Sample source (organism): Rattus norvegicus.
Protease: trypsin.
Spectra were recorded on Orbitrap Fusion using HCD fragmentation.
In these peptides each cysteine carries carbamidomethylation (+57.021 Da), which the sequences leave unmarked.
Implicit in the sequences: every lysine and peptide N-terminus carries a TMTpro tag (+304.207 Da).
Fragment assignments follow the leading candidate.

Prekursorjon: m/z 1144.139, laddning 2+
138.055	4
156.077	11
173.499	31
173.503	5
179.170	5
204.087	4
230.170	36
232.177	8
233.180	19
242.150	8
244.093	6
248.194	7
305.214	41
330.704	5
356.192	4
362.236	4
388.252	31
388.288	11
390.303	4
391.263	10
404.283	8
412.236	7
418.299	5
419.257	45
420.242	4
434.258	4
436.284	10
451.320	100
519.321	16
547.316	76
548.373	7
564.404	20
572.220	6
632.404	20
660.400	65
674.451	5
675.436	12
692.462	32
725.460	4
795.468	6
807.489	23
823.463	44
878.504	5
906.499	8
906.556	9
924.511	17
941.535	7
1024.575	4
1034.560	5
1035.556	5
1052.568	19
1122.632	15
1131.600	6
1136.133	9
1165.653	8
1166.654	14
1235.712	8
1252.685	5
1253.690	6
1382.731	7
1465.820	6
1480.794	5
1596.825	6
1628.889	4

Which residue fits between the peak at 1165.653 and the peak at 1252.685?
A difference of 87.032 is observed; it matches serine (S), residue mass 87.032.

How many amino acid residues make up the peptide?
14 residues in total.

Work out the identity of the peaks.
451.320 y1 +K, 564.404 y2 +I, 692.462 y3 +Q, 807.489 y4 +D, 906.556 y5 +V, 1122.632 y7 +SE, 1235.712 y8 +L, 419.257 b1 +N, 547.316 b2 +Q, 660.400 b3 +I, 823.463 b4 +Y, 924.511 b5 +T, 1052.568 b6 +Q, 1165.653 b7 +L, 1252.685 b8 +S, 1480.794 b10 +EV, 674.451 y3-H2O, 675.436 y3-NH3, 906.499 b5-H2O, 1034.560 b6-H2O, 391.263 a1, 519.321 a2, 632.404 a3, 795.468 a4, 1024.575 a6, 242.150 int. QI, 244.093 int. DQ, 305.214 intact tag, 1035.556 b6-H2O isotope, 1253.690 b8 isotope

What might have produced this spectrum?
NQIYTQLSEVDQIK [secure]

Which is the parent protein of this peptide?
Melanoma inhibitory activity protein 2 (Mia2, A0A8I5ZSK4), residues 938 to 951.